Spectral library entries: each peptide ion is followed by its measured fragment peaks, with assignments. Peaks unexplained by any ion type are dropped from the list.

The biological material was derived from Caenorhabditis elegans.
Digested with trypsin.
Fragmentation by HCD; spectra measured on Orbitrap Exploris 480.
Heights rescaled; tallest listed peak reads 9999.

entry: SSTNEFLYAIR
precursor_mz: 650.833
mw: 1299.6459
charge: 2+
mz_array: [120.080, 147.076, 175.070, 175.118, 258.108, 359.238, 522.300, 635.383, 782.451, 911.492, 1025.532, 1126.577]
intensity_array: [1113, 2239, 2284, 3186, 2358, 3873, 7647, 7327, 9999, 5314, 4718, 2425]
ann: ["Imm-F", "a2+", "b2+", "y1+", "b3-H2O+", "y3+", "y4+", "y5+", "y6+", "y7+", "y8+", "y9+"]
Est. probability: 99%

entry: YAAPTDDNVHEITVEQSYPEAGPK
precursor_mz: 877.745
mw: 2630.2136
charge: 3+
mz_array: [136.075, 199.107, 207.112, 235.106, 244.164, 301.185, 306.143, 372.223, 598.316, 642.268, 761.378, 776.026, 842.914, 848.410, 949.465, 959.445, 976.467, 1064.493, 1087.496, 1105.508, 1115.020, 1154.537, 1163.542, 1199.059, 1204.579, 1234.567, 1305.626, 1418.712, 1547.741, 1684.819]
intensity_array: [4851, 312, 5073, 9999, 424, 889, 2317, 990, 4711, 604, 1402, 671, 536, 3017, 312, 660, 1841, 429, 493, 2859, 1034, 574, 6264, 2080, 1487, 586, 2293, 1072, 740, 833]
ann: ["Imm-Y", "internal PT", "a2+", "b2+", "y2+", "y3+", "b3+", "y4+", "y6+", "internal PTDDNV", "y7+", "y21+++", "y15++", "y8+", "y17++", "y9-NH3+", "y9+", "y19++", "y10-H2O+", "y10+", "y20++", "y21-H2O++", "y21++", "y22++", "y11+", "y23++", "y12+", "y13+", "y14+", "y15+"]
Est. probability: 99%